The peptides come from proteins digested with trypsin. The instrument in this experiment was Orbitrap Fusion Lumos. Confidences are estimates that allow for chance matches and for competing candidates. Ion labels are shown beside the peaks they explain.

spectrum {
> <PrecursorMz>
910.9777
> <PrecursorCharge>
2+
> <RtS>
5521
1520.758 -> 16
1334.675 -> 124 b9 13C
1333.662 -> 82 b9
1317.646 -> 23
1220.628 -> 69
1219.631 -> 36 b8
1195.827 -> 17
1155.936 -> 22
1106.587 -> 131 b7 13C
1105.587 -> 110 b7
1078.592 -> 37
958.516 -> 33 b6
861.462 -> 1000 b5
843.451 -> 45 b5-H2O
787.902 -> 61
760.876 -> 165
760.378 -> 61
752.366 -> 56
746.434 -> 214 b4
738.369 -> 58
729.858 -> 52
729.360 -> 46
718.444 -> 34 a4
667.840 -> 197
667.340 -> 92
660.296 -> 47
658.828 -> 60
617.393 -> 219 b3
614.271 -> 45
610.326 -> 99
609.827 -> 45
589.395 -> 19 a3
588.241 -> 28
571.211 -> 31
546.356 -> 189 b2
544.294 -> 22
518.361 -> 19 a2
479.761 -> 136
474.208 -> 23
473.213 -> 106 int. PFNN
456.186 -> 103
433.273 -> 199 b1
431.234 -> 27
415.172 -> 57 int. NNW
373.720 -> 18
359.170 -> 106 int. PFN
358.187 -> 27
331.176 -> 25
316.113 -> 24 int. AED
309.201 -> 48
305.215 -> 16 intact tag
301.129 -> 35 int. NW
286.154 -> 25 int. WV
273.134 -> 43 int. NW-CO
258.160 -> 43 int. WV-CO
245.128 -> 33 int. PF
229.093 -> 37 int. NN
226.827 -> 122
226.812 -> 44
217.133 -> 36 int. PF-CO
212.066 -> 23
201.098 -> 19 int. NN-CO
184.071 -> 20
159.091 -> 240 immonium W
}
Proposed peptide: [+304.2071]-QLAEDPFNNWVAL (confidence 0.99)
PTMs: a TMTpro tag on the N-terminus
Molecular formula: C78[13C]7H126N18[15N]2O24
Error: -1.1 ppm
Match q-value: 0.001
Observed mass: 1819.941 Da
Residues whose order the peaks leave open: W10-L13